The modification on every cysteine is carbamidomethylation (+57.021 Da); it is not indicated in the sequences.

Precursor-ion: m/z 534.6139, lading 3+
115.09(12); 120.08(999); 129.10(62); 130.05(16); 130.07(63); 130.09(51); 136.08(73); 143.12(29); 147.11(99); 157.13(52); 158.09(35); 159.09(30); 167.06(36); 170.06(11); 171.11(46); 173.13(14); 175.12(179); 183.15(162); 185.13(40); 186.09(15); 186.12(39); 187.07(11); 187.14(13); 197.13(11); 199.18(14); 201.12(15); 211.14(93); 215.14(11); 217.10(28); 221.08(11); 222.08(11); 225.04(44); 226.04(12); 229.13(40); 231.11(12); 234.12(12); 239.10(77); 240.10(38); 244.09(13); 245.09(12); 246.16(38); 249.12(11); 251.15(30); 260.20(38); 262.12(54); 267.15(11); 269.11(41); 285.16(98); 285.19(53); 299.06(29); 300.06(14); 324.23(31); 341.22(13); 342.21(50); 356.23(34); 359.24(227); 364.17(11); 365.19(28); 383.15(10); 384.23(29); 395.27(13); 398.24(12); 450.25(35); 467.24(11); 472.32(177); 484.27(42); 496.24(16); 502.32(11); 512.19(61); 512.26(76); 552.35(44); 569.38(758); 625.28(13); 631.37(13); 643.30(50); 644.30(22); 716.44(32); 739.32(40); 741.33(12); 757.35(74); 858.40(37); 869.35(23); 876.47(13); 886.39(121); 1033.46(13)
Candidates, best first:
1) FNIHMNEFPILAR: confident
Mods: none; Calculated monoisotopic mass: 1600.8184 Da; Precursor mass error: +0.9 ppm; Bonds covered: 10 of 12; Stretches of unproven order: F1-N2, I3-H4
Explained peaks: {"y1 +R": 175.12, "y2 +A": 246.16, "y3 +L": 359.24, "y4 +I": 472.32, "y5 +P": 569.38, "y5++": 285.19, "y6 +F": 716.44, "b2 +FN": 262.12, "b4 +IH": 512.26, "b5 +M": 643.30, "b6 +N": 757.35, "b7 +E": 886.39, "b8 +F": 1033.46, "y1-NH3": 158.09, "y2-NH3": 229.13, "y3-NH3": 342.21, "y5-NH3": 552.35, "b2-NH3": 245.09, "b7-NH3": 869.35, "a2": 234.12, "a4": 484.27, "a7": 858.40, "LA-CO internal": 157.13, "PI-CO internal": 183.15, "LA internal": 185.13, "PI internal": 211.14, "NE internal": 244.09, "IH internal": 251.15, "HM internal": 269.11, "PIL internal": 324.23, "NIH internal": 365.19, "HMN internal": 383.15, "PILA internal": 395.27, "NIHM internal": 496.24, "HMNE internal": 512.19, "Imm-F": 120.08}

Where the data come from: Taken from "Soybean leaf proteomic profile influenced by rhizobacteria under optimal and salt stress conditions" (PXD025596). The biological material was derived from Glycine max. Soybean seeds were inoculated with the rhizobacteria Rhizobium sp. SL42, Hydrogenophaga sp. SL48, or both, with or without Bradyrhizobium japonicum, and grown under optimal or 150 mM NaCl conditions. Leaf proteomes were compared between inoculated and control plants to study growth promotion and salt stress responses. Experimental condition: material: leaf; setting: growth chamber, vermiculite; time: 28 days after planting. enzyme=trypsin. These spectra were measured on Q Exactive HF.